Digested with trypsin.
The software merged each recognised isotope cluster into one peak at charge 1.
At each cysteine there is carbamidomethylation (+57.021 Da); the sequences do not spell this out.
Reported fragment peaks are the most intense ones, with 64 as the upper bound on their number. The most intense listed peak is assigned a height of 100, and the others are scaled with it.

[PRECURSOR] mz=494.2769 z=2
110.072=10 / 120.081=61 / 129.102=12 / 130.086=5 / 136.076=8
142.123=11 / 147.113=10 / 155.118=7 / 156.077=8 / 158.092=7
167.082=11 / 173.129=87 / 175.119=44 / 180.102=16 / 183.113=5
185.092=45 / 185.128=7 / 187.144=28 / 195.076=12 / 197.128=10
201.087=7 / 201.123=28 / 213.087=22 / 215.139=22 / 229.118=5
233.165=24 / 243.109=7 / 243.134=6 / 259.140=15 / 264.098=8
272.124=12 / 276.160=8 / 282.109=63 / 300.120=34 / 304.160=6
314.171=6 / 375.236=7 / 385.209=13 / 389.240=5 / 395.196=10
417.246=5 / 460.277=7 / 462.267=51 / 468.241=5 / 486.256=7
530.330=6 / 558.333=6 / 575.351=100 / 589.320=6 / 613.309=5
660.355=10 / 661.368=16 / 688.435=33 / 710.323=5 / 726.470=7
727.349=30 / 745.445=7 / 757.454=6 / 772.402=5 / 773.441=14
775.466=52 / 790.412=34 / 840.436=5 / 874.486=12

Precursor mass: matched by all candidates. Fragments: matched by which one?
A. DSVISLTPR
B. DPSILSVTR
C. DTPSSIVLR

B

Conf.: very strong, 99%
Assigned peaks: {"575.351": "y5", "173.129": "SI-CO internal", "282.109": "b3-H2O", "775.466": "y7", "462.267": "y4", "185.092": "a2", "175.119": "y1", "300.120": "b3", "688.435": "y6", "201.123": "SI internal", "213.087": "b2", "259.140": "y2-NH3", "195.076": "b2-H2O", "272.124": "a3", "395.196": "b4-H2O", "158.092": "y1-NH3", "375.236": "y3", "757.454": "y7-H2O", "183.113": "SI-H2O internal"}